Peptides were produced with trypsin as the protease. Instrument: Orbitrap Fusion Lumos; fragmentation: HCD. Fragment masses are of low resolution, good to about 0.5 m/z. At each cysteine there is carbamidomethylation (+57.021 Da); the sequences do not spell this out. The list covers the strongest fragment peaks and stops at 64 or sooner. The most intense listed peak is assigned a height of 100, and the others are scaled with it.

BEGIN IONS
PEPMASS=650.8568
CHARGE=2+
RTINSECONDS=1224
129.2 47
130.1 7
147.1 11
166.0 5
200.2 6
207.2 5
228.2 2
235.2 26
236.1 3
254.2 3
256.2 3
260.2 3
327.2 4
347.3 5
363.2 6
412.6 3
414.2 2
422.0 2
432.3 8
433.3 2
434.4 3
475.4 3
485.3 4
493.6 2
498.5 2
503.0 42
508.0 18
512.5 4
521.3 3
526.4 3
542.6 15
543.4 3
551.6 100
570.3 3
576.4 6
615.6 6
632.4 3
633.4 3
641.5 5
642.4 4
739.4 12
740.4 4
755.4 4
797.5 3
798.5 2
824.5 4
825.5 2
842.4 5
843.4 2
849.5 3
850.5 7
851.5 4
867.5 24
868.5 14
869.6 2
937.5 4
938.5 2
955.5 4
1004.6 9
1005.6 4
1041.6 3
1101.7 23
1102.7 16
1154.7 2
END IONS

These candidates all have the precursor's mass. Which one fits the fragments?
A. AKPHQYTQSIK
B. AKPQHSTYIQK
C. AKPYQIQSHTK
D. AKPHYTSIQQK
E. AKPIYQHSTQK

Which one? A, AKPHQYTQSIK. Count of matched b and y ions: 18 for A, 9 for B, 8 for C, 10 for D and 8 for E.

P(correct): 0.99
Interpreted peaks:
mz,ion
129.2,y1-H2O
147.1,y1
200.2,b2
260.2,y2
347.3,y3
434.4,b4
475.4,y4
503.0,y8^2
542.6,y9-H2O^2
551.6,y9^2
576.4,y5
739.4,y6
740.4,y6+i
849.5,y7-H2O
850.5,y7-NH3
851.5,y7-NH3+i
867.5,y7
868.5,y7+i
937.5,b8-NH3
938.5,b8-NH3+i
1004.6,y8
1005.6,y8+i
1041.6,b9
1101.7,y9
1102.7,y9+i
1154.7,b10